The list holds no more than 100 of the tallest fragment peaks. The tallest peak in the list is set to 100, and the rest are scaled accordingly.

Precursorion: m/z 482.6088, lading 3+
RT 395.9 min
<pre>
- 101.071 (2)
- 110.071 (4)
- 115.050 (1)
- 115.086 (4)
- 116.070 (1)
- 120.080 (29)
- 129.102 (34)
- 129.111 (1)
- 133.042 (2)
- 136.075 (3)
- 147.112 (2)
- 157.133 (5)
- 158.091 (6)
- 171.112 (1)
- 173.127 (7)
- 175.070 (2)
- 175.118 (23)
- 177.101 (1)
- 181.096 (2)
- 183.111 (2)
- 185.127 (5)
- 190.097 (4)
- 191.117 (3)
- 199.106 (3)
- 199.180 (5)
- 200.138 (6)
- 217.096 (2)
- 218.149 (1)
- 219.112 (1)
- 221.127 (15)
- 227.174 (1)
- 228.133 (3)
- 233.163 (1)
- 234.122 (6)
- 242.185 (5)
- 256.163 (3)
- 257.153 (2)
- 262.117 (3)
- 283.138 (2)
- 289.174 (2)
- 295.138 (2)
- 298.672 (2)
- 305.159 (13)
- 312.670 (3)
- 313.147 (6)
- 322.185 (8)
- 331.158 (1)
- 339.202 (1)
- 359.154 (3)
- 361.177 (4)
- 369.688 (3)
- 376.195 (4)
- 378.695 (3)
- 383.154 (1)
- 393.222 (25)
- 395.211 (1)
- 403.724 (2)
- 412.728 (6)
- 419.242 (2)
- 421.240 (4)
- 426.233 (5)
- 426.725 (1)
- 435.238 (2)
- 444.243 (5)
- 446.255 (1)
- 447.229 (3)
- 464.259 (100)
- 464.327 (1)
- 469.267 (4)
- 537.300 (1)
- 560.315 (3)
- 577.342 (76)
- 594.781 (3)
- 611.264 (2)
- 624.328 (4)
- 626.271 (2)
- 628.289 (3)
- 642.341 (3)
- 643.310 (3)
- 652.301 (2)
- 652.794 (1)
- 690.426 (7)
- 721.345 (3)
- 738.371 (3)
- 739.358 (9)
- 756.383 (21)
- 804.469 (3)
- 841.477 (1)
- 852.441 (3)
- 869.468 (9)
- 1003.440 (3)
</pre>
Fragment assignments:
y1 +R	175.118
y2 +F	322.185
y3 +A	393.222
y4 +A	464.259
y5 +L	577.342
y5(2+)	289.174
y6 +I	690.426
y7 +N	804.469
b2 +LK	242.185
b4 +DS	444.243
b6 +PT	642.341
b7 +N	756.383
b7(2+)	378.695
b8 +I	869.468
b8(2+)	435.238
y1-NH3	158.091
y2-NH3	305.159
y3-NH3	376.195
y4-NH3	447.229
y5-NH3	560.315
b3-H2O	339.202
b4-H2O	426.233
b6-H2O	624.328
b6-H2O(2+)	312.670
b7-H2O	738.371
b7-NH3	739.358
b7-H2O(2+)	369.688
b8-NH3	852.441
b8-NH3(2+)	426.725
a8	841.477
internal LA-CO	157.133
internal PT-CO	171.112
internal PT-H2O	181.096
internal LA	185.127
internal AF-CO	191.117
internal PT	199.106
internal IL-CO	199.180
internal NI-CO	200.138
internal AF	219.112
internal IL	227.174
internal NI	228.133
internal LAA	256.163
internal PTN-H2O	295.138
internal PTN	313.147
internal KDS	331.158
imm F	120.080
imm R	129.111
Possible peptides:
1. LKDSPTNILAAFR: 0.95
Mods: none
Formula: C65H108N18O19
Theoretical neutral mass: 1444.8038 Da
Precursor mass error: +0.5 ppm
Intensity explained: 74%
Bonds covered: 9 of 12
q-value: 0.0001
Neutral mass: 1444.805 Da
Order not shown by the fragments: L1-K2, D3-S4, P5-T6

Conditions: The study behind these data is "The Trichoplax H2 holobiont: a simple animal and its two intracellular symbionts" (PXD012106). Sample organism: Trichoplax sp. H2. Recorded for this sample: material: whole animals. The peptides come from proteins digested with trypsin. Instrument: Q Exactive (fragmentation by HCD).